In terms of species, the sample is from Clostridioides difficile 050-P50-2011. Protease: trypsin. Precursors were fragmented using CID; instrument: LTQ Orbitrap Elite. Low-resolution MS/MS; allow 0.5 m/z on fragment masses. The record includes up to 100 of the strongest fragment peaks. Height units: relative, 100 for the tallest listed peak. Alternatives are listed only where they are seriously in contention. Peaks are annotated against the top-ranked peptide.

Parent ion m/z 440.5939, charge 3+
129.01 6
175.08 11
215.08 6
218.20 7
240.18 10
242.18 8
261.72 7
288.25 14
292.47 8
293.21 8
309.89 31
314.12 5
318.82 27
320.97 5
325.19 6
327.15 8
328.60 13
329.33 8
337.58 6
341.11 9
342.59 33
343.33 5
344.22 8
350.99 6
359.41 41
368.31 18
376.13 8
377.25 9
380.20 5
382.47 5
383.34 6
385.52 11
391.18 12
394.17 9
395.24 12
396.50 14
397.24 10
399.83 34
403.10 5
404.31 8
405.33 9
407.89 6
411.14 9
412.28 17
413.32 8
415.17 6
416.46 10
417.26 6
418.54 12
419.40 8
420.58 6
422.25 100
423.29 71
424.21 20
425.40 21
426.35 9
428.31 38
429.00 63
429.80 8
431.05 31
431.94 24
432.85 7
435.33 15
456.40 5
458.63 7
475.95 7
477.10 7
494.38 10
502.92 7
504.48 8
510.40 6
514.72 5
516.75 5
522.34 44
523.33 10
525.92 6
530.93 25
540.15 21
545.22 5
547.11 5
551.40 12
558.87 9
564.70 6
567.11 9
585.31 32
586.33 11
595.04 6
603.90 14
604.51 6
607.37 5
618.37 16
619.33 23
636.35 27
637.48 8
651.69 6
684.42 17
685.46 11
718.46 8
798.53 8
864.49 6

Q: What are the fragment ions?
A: 175.08 y1, 288.25 y2, 435.33 y3, 522.34 y4, 636.35 y5, 318.82 y5(2+), 368.31 y6(2+), 864.49 y7, 540.15 y9(2+), 603.90 y10(2+), 242.18 b2, 343.33 b3, 456.40 b4, 585.31 b5, 293.21 b5(2+), 684.42 b6, 342.59 b6(2+), 798.53 b7, 399.83 b7(2+), 516.75 b9(2+), 619.33 y5-NH3, 359.41 y6-H2O(2+), 325.19 b3-H2O, 428.31 a4, 523.33 y4 iso1, 586.33 b5 iso1, 637.48 y5 iso1

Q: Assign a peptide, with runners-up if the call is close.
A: LKTLEVNSFIR
How sure: 0.99
Alternatives: n/a

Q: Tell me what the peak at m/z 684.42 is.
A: m/z 684.42 is assigned as b6, that is, the first 6 residues (LKTLEV), charge 1+.

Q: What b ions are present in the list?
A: b2, b3, b4, b5, b6, b7 and b9.

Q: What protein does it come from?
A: Chromosome partition protein Smc (smc, Q18BB2), residues 222 to 232.

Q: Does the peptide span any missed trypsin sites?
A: 1 found, after K2.